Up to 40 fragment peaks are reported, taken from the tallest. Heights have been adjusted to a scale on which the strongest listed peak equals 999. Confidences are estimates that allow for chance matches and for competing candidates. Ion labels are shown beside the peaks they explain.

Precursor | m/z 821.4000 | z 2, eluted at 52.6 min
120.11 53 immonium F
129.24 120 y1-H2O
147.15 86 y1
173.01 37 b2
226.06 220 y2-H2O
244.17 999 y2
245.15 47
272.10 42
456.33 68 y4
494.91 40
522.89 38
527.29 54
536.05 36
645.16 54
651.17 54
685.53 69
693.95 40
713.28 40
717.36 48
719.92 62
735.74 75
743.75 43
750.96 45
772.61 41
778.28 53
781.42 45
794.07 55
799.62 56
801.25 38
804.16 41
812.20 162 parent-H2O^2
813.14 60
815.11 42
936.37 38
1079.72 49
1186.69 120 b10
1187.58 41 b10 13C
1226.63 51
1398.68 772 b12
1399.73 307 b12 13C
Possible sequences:
1. TAFFTEGRFEPDPK, fairly high
Elemental formula: C76H108N18O23 | Precursor mass error: +1.2 ppm | Intensity explained: 69% | Bonds covered: 4 of 13 | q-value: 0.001 | Order not shown by the fragments: T1-A2, F3-E10, P11-D12

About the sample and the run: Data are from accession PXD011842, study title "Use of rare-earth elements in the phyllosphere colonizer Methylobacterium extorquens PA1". The sample is from Methylorubrum extorquens PA1. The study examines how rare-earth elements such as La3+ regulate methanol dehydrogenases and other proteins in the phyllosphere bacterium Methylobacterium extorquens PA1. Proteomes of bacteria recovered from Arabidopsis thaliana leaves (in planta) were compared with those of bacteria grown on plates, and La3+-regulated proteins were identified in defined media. Sample details: strain: PA1; material: bacterial cells; setting: in planta (Arabidopsis thaliana phyllosphere). The protease here was trypsin. Fragmentation was carried out by HCD, with Orbitrap Fusion as the instrument. Fragment masses are of low resolution, good to about 0.5 m/z.